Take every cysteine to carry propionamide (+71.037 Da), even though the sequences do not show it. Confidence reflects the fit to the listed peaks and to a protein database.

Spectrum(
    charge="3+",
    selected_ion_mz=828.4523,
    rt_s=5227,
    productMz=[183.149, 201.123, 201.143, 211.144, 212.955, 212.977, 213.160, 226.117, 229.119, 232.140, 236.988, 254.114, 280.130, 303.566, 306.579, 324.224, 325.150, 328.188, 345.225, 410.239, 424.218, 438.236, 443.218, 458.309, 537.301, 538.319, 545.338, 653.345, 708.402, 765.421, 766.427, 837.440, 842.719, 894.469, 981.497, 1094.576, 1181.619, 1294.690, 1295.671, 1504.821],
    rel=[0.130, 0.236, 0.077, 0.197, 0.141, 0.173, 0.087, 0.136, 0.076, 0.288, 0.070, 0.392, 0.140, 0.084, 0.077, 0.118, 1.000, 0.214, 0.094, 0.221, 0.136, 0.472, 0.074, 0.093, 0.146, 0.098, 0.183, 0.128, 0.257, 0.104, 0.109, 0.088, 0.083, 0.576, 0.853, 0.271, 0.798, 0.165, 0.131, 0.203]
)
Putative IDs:
* N[Ammonia-loss]GVAIVDIVDPLISLSGEYSIIGR | 70%
* none of these | 30%
Observed mass: 2482.335 Da
Ion assignments: 183.15 -> internal PL-CO | 201.12 -> internal IS | 211.14 -> internal PL | 213.16 -> internal IV | 226.12 -> a3 | 229.12 -> internal DI | 232.14 -> y2 | 254.11 -> b3 | 325.15 -> b4 | 328.19 -> internal IVD | 345.23 -> y3 | 410.24 -> a5 | 438.24 -> b5 | 458.31 -> y4 | 537.30 -> b6 | 545.34 -> y5 | 708.40 -> y6 | 765.42 -> b8 | 837.44 -> y7 | 894.47 -> y8 | 981.50 -> y9 | 1094.58 -> y10 | 1181.62 -> y11 | 1294.69 -> y12 | 1504.82 -> y14

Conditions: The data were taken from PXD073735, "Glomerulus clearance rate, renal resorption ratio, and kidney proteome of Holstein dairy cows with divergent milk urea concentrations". Material from Bos taurus was analysed. Experimental condition: strain: German Holstein; material: kidney cortex and medulla; medium: total mixed ration, 15% crude protein. The digestion used trypsin. MS used: Q Exactive HF.